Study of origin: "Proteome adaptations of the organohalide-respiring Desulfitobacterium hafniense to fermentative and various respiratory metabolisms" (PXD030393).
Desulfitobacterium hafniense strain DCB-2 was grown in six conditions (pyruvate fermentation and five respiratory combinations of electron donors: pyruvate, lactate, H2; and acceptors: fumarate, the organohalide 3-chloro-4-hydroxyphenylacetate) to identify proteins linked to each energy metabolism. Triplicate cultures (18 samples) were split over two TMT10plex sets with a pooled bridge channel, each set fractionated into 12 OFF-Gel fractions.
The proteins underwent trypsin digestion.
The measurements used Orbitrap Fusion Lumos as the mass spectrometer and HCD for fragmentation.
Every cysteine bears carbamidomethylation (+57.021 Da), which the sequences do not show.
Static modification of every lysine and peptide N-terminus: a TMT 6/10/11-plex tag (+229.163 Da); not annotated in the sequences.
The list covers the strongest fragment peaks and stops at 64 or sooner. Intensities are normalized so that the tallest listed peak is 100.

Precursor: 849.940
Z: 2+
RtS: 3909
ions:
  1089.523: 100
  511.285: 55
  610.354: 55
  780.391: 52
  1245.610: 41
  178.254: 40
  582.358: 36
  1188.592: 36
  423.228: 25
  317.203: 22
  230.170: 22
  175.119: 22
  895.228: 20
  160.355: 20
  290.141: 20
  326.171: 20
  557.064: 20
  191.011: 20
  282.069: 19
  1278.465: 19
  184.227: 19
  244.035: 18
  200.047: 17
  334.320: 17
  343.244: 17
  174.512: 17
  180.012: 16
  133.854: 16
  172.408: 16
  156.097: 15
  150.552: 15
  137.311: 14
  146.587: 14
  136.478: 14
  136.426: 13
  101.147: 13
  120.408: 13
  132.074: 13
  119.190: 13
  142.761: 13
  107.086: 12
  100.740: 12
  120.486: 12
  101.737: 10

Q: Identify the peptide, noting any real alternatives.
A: SHGVPPDIYEEAR
Match confidence: 0.99

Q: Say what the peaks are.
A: y1 +R 175.119, y6 780.391, y9 +PPD 1089.523, y10 +V 1188.592, y11 +G 1245.610, b1 +S 317.203, b3 +HG 511.285, b4 +V 610.354, a4 582.358, int. PDI 326.171, int. PPDI 423.228, tag ion 230.170

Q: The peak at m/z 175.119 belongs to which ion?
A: The m/z 175.119 peak is y1, meaning the last residue (R), charge 1+.